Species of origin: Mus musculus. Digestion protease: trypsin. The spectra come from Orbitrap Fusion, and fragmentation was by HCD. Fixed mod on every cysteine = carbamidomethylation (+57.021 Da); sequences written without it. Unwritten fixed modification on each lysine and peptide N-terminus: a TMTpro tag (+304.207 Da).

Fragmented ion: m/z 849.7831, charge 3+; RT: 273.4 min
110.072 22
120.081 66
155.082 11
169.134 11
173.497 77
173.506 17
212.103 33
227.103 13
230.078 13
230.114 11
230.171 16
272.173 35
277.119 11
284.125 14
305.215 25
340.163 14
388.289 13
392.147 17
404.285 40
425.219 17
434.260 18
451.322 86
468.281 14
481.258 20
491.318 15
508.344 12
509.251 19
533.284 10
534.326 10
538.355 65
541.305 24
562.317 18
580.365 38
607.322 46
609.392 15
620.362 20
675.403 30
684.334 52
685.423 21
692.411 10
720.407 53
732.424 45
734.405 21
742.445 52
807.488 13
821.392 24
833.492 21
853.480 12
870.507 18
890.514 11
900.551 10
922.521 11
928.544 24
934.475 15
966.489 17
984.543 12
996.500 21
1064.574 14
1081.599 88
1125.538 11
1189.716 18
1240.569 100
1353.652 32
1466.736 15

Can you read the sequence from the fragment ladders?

The 3+ precursor ion, m/z 849.7831, has neutral mass 2546.327 Da.

Beginning at water plus a proton (19.018), read the y ions from the C-terminus:
y1 451.322: +432.304 = K(+304.21)
y2 538.355: +87.033 = S
y3 685.423: +147.068 = F
y4 742.445: +57.022 = G
y5 870.507: +128.062 = Q
y6 984.543: +114.036 = N
y7 1081.599: +97.056 = P
The whole peptide (MH+) lies 1465.74 above the last y ion, matching unidentified residues

The b series is read from the N-terminus and starts from a proton (1.007):
b1 404.285: +403.278 = V with the terminal +304.21
b2 491.318: +87.033 = S
b3 620.362: +129.044 = E
b4 734.405: +114.043 = N
b6 996.500: +262.095 = a gap that may be D + F, or M + M (this step gives no order)
b7 1125.538: +129.038 = E
b8 1240.569: +115.031 = D
b9 1353.652: +113.083 = L/I
b10 1466.736: +113.084 = L/I

Result: VSEN[262.095 Da]EDLLPNQGFSK, incomplete where a mass is shown. I and L are not distinguished.

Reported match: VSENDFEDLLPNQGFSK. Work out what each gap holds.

The gap of 262.095 is DF, calculated 262.095.
Its calculated mass is 2546.315 Da, and the precursor gives 2546.327.

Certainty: 0.99
Peaks accounted for:
- 120.081: imm F
- 212.103: internal PN
- 230.078: internal ND
- 277.119: internal FE
- 305.215: cleaved tag
- 340.163: internal PNQ
- 392.147: internal DFE
- 404.285: b1
- 451.322: y1
- 491.318: b2
- 538.355: y2
- 541.305: y7^2+
- 620.362: b3
- 685.423: y3
- 734.405: b4
- 742.445: y4
- 853.480: y5-NH3
- 870.507: y5
- 984.543: y6
- 996.500: b6
- 1064.574: y7-NH3
- 1081.599: y7
- 1125.538: b7
- 1240.569: b8
- 1353.652: b9
- 1466.736: b10